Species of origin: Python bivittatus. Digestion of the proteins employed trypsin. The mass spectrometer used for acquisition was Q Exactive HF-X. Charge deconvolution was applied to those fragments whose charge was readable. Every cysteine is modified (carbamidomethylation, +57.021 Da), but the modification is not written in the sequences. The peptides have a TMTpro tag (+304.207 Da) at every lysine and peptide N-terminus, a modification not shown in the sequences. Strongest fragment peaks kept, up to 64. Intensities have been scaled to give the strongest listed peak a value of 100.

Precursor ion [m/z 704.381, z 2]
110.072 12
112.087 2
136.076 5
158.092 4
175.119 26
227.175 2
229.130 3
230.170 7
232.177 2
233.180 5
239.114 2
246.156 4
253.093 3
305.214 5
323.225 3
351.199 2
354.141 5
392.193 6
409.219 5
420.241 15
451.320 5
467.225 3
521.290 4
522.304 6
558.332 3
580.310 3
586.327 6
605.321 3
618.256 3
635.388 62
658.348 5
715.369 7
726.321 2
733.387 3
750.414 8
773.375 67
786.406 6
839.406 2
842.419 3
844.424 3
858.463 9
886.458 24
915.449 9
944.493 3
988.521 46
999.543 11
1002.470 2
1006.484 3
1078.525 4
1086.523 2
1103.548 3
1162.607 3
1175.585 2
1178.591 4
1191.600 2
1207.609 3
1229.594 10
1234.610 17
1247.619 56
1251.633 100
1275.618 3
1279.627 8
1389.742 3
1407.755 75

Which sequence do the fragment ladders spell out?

Charge 2+ and m/z 704.381 put the neutral mass of the precursor at 1406.747 Da.

Stepping through the y ions from the C-terminus, beginning from water plus a proton (19.018):
y1 175.119: +156.101 = R
y2 246.156: +71.037 = A
y3 409.219: +163.063 = Y
y4 522.304: +113.085 = L/I
y5 635.388: +113.084 = L/I
y6 750.414: +115.026 = D
y8 988.521: +238.107 = maybe H + T; order not shown
The whole peptide (MH+) lies 419.23 above the last y ion, matching D with the terminal +304.21

From a start of one proton (1.007), the b ions read from the N-terminal end:
b1 420.241: +419.234 = D with the terminal +304.21
b2 521.290: +101.049 = T
b3 658.348: +137.058 = H
b4 773.375: +115.027 = D
b5 886.458: +113.083 = L/I
b6 999.543: +113.085 = L/I
b7 1162.607: +163.064 = Y
What remains between the final b ion and the whole peptide (MH+, less water)? 227.14 = maybe A + R, or L/I + N, or Q + V; order not shown

Answer: the peptide is DTHDILYAR, with calculated mass 1406.748 Da. Caveat: nothing in these steps tells L from I.

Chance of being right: 0.99
What each peak is:
- p, 1407.755
- b4, 773.375
- y5, 635.388
- y8, 988.521
- y1, 175.119
- b5, 886.458
- b1, 420.241
- immonium H, 110.072
- b6, 999.543
- a5, 858.463
- y6, 750.414
- y4, 522.304
- y3-NH3, 392.193
- b3, 658.348
- whole tag, 305.214
- y3, 409.219
- int THD, 354.141
- immonium Y, 136.076
- y1-NH3, 158.092
- y2, 246.156
- b2, 521.290
- y2-NH3, 229.130
- int THDI, 467.225
- int HD, 253.093
- y6-NH3, 733.387
- b7, 1162.607
- int TH, 239.114
- immonium R-NH3, 112.087
- int IL, 227.175